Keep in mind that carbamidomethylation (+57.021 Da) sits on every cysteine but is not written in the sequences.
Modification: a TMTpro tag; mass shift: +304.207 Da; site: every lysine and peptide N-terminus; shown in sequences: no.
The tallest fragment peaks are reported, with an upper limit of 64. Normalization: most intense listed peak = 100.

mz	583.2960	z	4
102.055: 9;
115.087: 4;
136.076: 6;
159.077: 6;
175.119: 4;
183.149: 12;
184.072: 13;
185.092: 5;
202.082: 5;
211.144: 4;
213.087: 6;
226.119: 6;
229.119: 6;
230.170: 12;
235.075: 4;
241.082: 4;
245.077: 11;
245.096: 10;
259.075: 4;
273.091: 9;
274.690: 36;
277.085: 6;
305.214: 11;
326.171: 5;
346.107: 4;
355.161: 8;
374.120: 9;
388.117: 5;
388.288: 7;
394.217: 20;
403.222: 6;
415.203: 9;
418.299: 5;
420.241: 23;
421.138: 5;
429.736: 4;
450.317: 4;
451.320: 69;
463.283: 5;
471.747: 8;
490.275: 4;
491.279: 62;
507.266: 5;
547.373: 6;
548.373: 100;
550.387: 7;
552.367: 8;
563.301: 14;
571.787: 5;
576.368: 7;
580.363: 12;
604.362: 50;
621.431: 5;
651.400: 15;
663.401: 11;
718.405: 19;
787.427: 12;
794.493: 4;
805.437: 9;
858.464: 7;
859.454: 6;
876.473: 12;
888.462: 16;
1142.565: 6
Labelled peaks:
451.320 y1 +K
548.373 y2 +P
274.690 y2(2+)
663.401 y3 +D
420.241 b1 +D
491.279 b2 +A
604.362 b3 +L
718.405 b4 +N
805.437 b5 +S
876.473 b6 +A
787.427 b5-H2O
858.464 b6-H2O
859.454 b6-NH3
463.283 a2
576.368 a3
159.077 int SA
184.072 int NS-H2O
185.092 int DP-CO
202.082 int NS
213.087 int DP
229.119 int ID
235.075 int M[Oxidation]S
245.077 int DE
259.075 int EM[Oxidation]-H2O
277.085 int EM[Oxidation]
374.120 int DEE
421.138 int M[Oxidation]SAD
102.055 E immonium
305.214 intact tag
What it could be:
1) DALNSAIDEEM[Oxidation]SADPK (confidence 99%)
Formula: C85[13C]14H162N20[15N]4O37S
Theoretical neutral mass: 2329.1605 Da
Precursor mass error: -2.4 ppm
Intensity explained: 66%
Bond coverage: 9 of 15
Neutral mass: 2329.155 Da
Order not shown by the fragments: I7-A13

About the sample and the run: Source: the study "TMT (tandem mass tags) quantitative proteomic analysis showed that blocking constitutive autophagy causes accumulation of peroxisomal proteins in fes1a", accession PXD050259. Biological source: Arabidopsis thaliana. Experimental condition: material: seedlings; medium: MS solid medium. Digestion was done with trypsin. These are HCD spectra acquired on Q Exactive HF.